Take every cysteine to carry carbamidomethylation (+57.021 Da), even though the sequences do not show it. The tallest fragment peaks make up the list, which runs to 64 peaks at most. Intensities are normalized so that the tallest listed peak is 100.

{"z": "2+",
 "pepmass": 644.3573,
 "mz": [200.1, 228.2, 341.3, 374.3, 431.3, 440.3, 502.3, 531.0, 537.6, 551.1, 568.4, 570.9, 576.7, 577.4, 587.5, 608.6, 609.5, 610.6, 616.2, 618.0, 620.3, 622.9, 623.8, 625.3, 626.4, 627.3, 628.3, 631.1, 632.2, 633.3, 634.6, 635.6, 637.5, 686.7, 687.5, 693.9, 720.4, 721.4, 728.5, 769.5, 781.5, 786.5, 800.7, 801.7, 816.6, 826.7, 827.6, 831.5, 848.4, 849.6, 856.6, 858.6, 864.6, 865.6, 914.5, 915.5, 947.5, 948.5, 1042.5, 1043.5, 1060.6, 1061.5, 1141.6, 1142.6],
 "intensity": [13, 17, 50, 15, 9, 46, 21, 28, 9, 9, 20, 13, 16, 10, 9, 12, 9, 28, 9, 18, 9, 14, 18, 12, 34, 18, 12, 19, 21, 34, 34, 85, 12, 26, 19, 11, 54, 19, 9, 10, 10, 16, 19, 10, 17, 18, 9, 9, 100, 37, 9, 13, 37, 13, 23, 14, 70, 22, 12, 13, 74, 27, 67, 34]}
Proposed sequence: NILVQSMQQVK, probability 99%
PTMs: none | Elemental formula: C55H98N16O17S | Calculated monoisotopic mass: 1286.7017 Da | Precursor mass error: -1.2 ppm | Matched intensity: 58% | Cleavages seen: 10 of 10 | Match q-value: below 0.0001 | Measured neutral mass: 1286.700 Da | Order taken from the database: none
Fragment assignments: [(374.3, "y3 +QVK"), (502.3, "y4 +Q"), (633.3, "y5 +M"), (720.4, "y6 +S"), (848.4, "y7 +Q"), (947.5, "y8 +V"), (1060.6, "y9 +L"), (531.0, "y9++"), (587.5, "y10++ +I"), (228.2, "b2 +NI"), (341.3, "b3 +L"), (440.3, "b4 +V"), (568.4, "b5 +Q"), (786.5, "b7 +SM"), (914.5, "b8 +Q"), (1042.5, "b9 +Q"), (1141.6, "b10 +V"), (200.1, "a2"), (635.6, "precursor-H2O++"), (721.4, "y6 13C"), (915.5, "b8 13C"), (948.5, "y8 13C"), (1061.5, "y9 13C"), (1142.6, "b10 13C")]

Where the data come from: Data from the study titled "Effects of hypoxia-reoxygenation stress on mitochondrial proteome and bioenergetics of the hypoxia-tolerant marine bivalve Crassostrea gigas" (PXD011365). Biological source: Magallana gigas. Enzymatic digestion was performed using trypsin. Fragments were measured at unit resolution, so match them within 0.5 m/z.